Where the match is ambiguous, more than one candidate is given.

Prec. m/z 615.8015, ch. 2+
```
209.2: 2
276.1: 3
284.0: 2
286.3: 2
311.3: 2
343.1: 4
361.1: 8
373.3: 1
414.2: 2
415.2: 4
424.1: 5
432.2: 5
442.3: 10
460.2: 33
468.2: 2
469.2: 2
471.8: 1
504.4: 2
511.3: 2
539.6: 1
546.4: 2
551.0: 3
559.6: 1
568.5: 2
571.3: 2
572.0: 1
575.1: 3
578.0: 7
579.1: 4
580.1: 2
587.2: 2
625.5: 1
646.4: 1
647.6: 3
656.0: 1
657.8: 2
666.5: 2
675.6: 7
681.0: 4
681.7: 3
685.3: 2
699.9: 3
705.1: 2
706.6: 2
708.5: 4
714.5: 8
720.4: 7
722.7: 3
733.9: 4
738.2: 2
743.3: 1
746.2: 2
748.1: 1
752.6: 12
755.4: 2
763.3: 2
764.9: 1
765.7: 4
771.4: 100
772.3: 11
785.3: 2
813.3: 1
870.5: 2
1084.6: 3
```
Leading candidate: SSDAVPQQTAVQ - fairly high
PTMs: none
Molecular formula: C50H83N15O21
Precursor error: -0.3 ppm
Backbone bonds with an ion: 3 of 11
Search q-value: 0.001
Precursor neutral mass: 1229.588 Da
Residues the ladder does not order: S1-A4, P6-V11
Identified fragments:
```
209.2: 2 "unknown"
276.1: 3 "unknown"
284.0: 2 "unknown"
286.3: 2 "unknown"
311.3: 2 "unknown"
343.1: 4 "b4-H2O+"
361.1: 8 "b4+"
373.3: 1 "unknown"
414.2: 2 "unknown"
415.2: 4 "unknown"
424.1: 5 "unknown"
432.2: 5 "a5+"
442.3: 10 "b5-H2O+"
460.2: 33 "b5+"
468.2: 2 "unknown"
469.2: 2 "unknown"
471.8: 1 "unknown"
504.4: 2 "unknown"
511.3: 2 "unknown"
539.6: 1 "unknown"
546.4: 2 "unknown"
551.0: 3 "unknown"
559.6: 1 "unknown"
568.5: 2 "unknown"
571.3: 2 "unknown"
572.0: 1 "unknown"
575.1: 3 "unknown"
578.0: 7 "unknown"
579.1: 4 "unknown"
580.1: 2 "unknown"
587.2: 2 "unknown"
625.5: 1 "unknown"
646.4: 1 "unknown"
647.6: 3 "unknown"
656.0: 1 "unknown"
657.8: 2 "unknown"
666.5: 2 "unknown"
675.6: 7 "unknown"
681.0: 4 "unknown"
681.7: 3 "unknown"
685.3: 2 "unknown"
699.9: 3 "unknown"
705.1: 2 "unknown"
706.6: 2 "unknown"
708.5: 4 "unknown"
714.5: 8 "unknown"
720.4: 7 "unknown"
722.7: 3 "unknown"
733.9: 4 "unknown"
738.2: 2 "unknown"
743.3: 1 "unknown"
746.2: 2 "unknown"
748.1: 1 "unknown"
752.6: 12 "unknown"
755.4: 2 "unknown"
763.3: 2 "unknown"
764.9: 1 "unknown"
765.7: 4 "unknown"
771.4: 100 "y7+"
772.3: 11 "y7+ 13C"
785.3: 2 "unknown"
813.3: 1 "unknown"
870.5: 2 "y8+"
1084.6: 3 "b11+"
```

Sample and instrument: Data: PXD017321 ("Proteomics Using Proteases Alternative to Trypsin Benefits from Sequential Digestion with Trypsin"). The sample was obtained from Schizosaccharomyces pombe OY26. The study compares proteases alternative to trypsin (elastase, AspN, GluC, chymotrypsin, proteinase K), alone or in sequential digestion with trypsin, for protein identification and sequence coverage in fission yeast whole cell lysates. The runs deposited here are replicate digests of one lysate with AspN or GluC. Sample conditions: strain: oy26; material: whole cell lysate; extract: in-gel digest with GluC. Proteins were proteolysed with Glu-C. For these measurements the instrument was LTQ Orbitrap Elite and fragmentation was done by CID. Fragment tolerance: 0.5 m/z.